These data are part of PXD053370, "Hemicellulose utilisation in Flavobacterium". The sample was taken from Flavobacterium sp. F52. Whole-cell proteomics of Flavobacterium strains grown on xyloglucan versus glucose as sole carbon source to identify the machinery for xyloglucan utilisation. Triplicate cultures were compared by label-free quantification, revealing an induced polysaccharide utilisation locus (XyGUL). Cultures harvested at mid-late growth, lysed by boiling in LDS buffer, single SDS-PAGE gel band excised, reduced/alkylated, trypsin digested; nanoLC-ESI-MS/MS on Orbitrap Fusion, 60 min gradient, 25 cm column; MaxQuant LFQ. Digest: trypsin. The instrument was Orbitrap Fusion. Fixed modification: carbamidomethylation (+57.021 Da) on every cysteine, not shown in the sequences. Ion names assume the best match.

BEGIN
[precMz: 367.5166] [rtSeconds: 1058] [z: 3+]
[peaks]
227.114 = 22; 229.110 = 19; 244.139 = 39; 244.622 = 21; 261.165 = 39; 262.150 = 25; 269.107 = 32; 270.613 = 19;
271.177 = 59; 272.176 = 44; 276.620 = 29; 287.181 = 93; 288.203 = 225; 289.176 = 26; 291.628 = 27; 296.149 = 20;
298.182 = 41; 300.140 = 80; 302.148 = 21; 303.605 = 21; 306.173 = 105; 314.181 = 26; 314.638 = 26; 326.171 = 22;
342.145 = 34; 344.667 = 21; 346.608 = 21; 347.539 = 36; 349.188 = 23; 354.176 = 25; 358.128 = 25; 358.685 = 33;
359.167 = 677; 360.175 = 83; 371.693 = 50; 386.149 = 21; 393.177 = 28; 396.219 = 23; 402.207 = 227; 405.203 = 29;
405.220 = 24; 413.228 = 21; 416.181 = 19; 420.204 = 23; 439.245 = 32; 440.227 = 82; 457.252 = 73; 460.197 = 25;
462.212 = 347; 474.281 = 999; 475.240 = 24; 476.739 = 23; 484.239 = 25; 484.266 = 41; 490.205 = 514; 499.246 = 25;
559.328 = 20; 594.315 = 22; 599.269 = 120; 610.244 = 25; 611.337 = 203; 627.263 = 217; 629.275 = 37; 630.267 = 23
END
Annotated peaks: 227.114 = b2-17, 244.139 = b2, 269.107 = internal MH, 271.177 = y2-17, 288.203 = y2, 306.173 = y4^2+, 342.145 = b3-17, 359.167 = b3, 371.693 = y5^2+, 420.204 = y6-18^2+, 457.252 = y3-17, 462.212 = a4, 474.281 = y3, 490.205 = b4, 594.315 = y4-17, 599.269 = a5, 610.244 = b5-17, 611.337 = y4, 627.263 = b5
Candidate: SRDMHWLR
Estimated confidence: 99%
Other contenders: n/a
Neutral mass: 1099.528 Da; Stretches of unproven order: S1-R2, L7-R8